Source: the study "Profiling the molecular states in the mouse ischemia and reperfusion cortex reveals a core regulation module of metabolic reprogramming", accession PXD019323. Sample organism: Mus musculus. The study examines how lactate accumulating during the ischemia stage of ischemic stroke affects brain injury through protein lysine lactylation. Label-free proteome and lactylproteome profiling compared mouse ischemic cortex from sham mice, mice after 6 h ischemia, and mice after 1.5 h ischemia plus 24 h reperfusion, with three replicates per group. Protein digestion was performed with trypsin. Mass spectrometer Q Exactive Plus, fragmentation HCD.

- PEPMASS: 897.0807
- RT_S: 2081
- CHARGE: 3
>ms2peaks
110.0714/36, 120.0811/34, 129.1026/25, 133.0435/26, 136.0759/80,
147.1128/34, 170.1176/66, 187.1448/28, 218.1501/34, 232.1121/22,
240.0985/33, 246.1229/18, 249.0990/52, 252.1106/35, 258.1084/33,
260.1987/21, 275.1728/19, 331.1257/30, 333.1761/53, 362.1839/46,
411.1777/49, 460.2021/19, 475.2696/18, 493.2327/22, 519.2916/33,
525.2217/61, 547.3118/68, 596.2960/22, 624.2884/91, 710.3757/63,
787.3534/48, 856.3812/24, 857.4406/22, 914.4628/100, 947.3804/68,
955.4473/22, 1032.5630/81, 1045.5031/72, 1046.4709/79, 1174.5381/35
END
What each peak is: 147.1128 y1+, 218.1501 y2+, 333.1761 y3+, 547.3118 y4+, 710.3757 y5+, 857.4406 y6+, 914.4628 y7+, 1045.5031 y8+, 1174.5381 y9+, 411.1777 b3+, 525.2217 b4+, 624.2884 b5+, 787.3534 b6+, 947.3804 b7+, 129.1026 y1-H2O+, 246.1229 a2+, 596.2960 a5+, 240.0985 QE-H2O internal, 252.1106 HN internal, 258.1084 QE internal, 493.2327 YK[+86.0368]D internal, 110.0714 immonium H, 120.0811 immonium F, 133.0435 immonium C(cam), 136.0759 immonium Y
Call: SWHNVYC[+57.0215]VINNQEMGFYK[+86.0368]DAK [probable, 90%]
PTMs: carbamidomethylation on C7 and hydroxyisobutyrylation on K18 | Elemental formula: C120H173N31O36S2 | Theoretical neutral mass: 2688.2101 Da | Cleavages seen: 14 of 20 | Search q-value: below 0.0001 | Protein match: Spectrin beta chain, non-erythrocytic 1 (Sptbn1, Q62261) | Organism: Mus musculus | Order taken from the database: S1-H3, V8-Q12